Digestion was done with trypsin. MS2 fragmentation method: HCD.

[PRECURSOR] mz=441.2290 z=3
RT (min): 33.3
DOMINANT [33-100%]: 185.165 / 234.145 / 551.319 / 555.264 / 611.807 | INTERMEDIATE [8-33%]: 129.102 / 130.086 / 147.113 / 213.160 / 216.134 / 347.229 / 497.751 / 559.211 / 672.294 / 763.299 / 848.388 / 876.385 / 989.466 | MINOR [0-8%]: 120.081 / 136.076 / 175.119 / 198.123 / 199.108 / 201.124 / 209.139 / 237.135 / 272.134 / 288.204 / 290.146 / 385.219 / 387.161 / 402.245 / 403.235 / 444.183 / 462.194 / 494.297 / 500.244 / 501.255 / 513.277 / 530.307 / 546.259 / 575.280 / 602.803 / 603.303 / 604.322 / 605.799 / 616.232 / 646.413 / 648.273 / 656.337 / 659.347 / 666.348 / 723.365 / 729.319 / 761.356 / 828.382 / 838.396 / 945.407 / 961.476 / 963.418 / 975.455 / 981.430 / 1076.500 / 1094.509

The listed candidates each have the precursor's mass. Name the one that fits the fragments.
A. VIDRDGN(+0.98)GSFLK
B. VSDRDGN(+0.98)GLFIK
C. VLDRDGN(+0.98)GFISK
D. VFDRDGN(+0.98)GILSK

VLDRDGN(+0.98)GFISK, option C.

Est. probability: 99%
Identified fragments:
a2: 185.165
y10^2+: 555.264
y11^2+: 611.807
y2: 234.145
y5: 551.319
y1-18: 129.102
b2: 213.160
y9^2+: 497.751
y1: 147.113
y2-18: 216.134
y3: 347.229
y1-17: 130.086
F immonium: 120.081
int. DRDG: 444.183
y7: 723.365
int. LDRD: 500.244
y11-18^2+ isotope: 603.303
y10-18^2+: 546.259
int. DRD: 387.161
y11-18^2+: 602.803
b6: 656.337
y6: 666.348
y4: 494.297
b8: 828.382
b9: 975.455
int. IS: 201.124
y8: 838.396
int. LDR: 385.219
int. DR: 272.134